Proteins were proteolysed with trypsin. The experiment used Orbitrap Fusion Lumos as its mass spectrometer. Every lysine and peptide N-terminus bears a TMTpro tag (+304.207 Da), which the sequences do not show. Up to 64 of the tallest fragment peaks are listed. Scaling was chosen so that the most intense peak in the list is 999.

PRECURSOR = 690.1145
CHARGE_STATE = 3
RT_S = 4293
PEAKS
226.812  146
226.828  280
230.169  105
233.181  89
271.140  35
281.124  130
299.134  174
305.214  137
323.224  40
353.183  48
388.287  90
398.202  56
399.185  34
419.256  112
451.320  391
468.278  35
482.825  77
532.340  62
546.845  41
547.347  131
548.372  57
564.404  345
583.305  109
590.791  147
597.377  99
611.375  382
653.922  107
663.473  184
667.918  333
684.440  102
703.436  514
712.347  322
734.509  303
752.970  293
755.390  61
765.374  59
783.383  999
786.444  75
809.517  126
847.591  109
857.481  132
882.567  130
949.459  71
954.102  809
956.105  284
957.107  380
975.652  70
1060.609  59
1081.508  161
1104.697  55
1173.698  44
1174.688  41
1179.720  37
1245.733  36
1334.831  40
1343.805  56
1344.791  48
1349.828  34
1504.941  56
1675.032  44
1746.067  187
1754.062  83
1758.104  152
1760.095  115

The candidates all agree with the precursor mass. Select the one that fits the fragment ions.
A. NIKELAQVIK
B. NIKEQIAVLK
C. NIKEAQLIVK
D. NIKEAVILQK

B.

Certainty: 0.99
Assigned peaks:
305.214: whole tag
419.256: b1
451.320: y1
482.825: b3²⁺
532.340: b2
547.347: b4²⁺
564.404: y2
611.375: b5²⁺
663.473: y3
667.918: b6²⁺
684.440: prec-NH3³⁺
703.436: b7²⁺
734.509: y4
752.970: b8²⁺
809.517: b9²⁺
847.591: y5
975.652: y6
1104.697: y7
1334.831: b6
1504.941: b8